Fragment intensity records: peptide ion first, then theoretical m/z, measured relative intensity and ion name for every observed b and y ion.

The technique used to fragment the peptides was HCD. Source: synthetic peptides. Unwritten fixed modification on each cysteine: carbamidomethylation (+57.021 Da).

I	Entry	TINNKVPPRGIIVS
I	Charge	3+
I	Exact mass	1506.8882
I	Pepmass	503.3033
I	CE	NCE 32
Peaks
106.050: 657 y1+
205.118: 142 y2+
215.139: 239 b2+
329.182: 73 b3+
419.761: 21 y8++
443.225: 72 b4+
539.312: 55 b10++
571.320: 82 b5+
595.854: 588 b11++
652.396: 1000 b12++
670.388: 252 b6+
701.930: 156 b13++
741.462: 37 y7+
838.515: 184 y8+
1190.700: 42 b11+

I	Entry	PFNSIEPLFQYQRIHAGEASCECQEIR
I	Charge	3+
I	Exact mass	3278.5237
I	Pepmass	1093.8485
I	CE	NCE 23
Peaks
245.128: 119 b2+
288.203: 66 y2+
359.171: 202 b3+
446.203: 168 b4+
559.287: 168 b5+
688.330: 370 b6+
773.822: 56 y13++
810.912: 37 b13++
867.454: 97 b14++
908.415: 85 y15++
935.984: 161 b15++
971.502: 138 b16++
1053.976: 97 y17++
1064.534: 68 b18++
1081.440: 73 y8+
1118.005: 96 y18++
1143.569: 46 b20++
1152.477: 65 y9+
1191.539: 84 y19++
1288.105: 84 b22++
1296.608: 1000 y21++
1338.541: 112 y11+
1361.129: 618 y22++
1409.578: 109 y12+
1417.671: 144 y23++
1461.187: 125 y24++
1496.671: 75 b25++
1518.208: 135 y25++

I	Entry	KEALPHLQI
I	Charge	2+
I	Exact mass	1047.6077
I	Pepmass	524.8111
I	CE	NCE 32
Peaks
132.102: 112 y1+
258.145: 134 b2+
260.160: 256 y2+
329.182: 62 b3+
338.692: 625 b6++
373.245: 117 y3+
395.235: 243 b7++
442.266: 262 b4+
459.264: 342 b8++
510.303: 167 y4+
539.319: 138 b5+
607.356: 1000 y5+
676.378: 446 b6+
720.440: 114 y6+
789.462: 531 b7+
791.477: 359 y7+
917.520: 34 b8+
920.520: 366 y8+

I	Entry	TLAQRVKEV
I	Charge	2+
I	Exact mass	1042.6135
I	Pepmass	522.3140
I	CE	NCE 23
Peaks
118.086: 11 y1+
215.139: 390 b2+
247.129: 152 y2+
286.176: 62 b3+
375.224: 91 y3+
379.730: 20 y6++
399.253: 103 b7++
414.235: 13 b4+
415.248: 345 y7++
463.775: 1000 b8++
471.790: 116 y8++
474.292: 36 y4+
570.336: 56 b5+
630.393: 48 y5+
669.404: 144 b6+
758.452: 144 y6+
797.499: 458 b7+
829.489: 731 y7+
926.542: 11 b8+
942.573: 14 y8+

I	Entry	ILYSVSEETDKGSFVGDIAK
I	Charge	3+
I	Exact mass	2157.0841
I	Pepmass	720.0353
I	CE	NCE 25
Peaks
147.113: 15 y1+
218.150: 22 y2+
227.175: 254 b2+
331.234: 27 y3+
390.239: 29 b3+
446.261: 4 y4+
477.271: 12 b4+
503.282: 26 y5+
511.287: 5 y10++
568.801: 2 y11++
576.339: 5 b5+
602.351: 15 y6+
619.325: 7 y12++
633.317: 2 b11++
663.371: 2 b6+
683.846: 21 y13++
705.343: 4 b13++
748.367: 33 y14++
749.419: 12 y7+
791.883: 215 y15++
836.451: 9 y8+
841.418: 119 y16++
884.934: 318 y17++
893.473: 38 y9+
966.465: 1000 y18++
1021.568: 18 y10+
1023.007: 147 y19++
1136.595: 8 y11+
1237.642: 15 y12+
1366.685: 7 y13+
1495.728: 3 y14+
1582.760: 7 y15+